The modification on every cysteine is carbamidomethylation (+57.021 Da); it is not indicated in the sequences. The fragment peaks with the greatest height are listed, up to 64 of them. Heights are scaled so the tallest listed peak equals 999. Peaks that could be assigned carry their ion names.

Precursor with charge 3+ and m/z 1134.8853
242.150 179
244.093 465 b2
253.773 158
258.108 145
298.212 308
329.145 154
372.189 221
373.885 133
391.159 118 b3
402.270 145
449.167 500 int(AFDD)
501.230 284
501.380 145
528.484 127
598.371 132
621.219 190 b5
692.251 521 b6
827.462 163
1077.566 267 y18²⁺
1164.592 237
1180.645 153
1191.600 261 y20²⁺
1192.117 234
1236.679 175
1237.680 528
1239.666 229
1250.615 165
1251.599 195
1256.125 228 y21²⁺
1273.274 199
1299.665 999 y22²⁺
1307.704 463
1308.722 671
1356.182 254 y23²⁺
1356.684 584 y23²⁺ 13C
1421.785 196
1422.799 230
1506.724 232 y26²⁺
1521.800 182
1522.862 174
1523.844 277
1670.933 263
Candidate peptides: {"[Carbamyl]-EAFDDAISELDSLQEESYKDSTLIMQLLR": "40%"}

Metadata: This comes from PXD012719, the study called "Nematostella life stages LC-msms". This sample is of Nematostella vectensis origin. Cleavage enzyme: trypsin. Fragmentation was carried out by HCD, with Q Exactive as the instrument.